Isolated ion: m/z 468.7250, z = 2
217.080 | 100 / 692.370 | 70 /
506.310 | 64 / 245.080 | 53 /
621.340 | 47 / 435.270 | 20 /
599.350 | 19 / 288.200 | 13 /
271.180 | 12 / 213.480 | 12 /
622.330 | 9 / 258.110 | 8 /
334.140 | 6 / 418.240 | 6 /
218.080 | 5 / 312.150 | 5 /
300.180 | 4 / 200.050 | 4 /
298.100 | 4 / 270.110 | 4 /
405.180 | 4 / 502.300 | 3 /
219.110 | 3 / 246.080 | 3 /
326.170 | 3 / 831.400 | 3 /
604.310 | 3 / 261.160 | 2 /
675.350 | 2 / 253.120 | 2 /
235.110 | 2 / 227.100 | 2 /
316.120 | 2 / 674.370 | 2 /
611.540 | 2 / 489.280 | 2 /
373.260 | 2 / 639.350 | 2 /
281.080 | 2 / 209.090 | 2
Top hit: DEADAFLR (confidence 99%)
Modified residues: none
Monoisotopic mass: 935.4349 Da
Precursor error: +0.6 ppm
Share of listed intensity explained: 82%
Cleavages seen: 5 of 7
Taxon: Rattus norvegicus
Observed mass: 935.435 Da
Cleavage: one end was not made by the enzyme
Order not shown by the fragments: D1-E2, L7-R8
Assignments: 288.200 y2 | 435.270 y3 | 506.310 y4 | 621.340 y5 | 692.370 y6 | 245.080 b2 | 316.120 b3 | 271.180 y2-17 | 418.240 y3-17 | 489.280 y4-17 | 604.310 y5-17 | 674.370 y6-18 | 675.350 y6-17 | 298.100 b3-18 | 217.080 a2 | 258.110 internal ADA | 261.160 internal FL | 334.140 internal DAF | 405.180 internal ADAF

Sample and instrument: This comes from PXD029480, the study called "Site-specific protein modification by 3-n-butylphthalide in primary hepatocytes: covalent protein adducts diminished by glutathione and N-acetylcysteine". Organism: Rattus norvegicus. The peptides result from digestion with trypsin. Measurements were performed with Q Exactive HF-X as the instrument.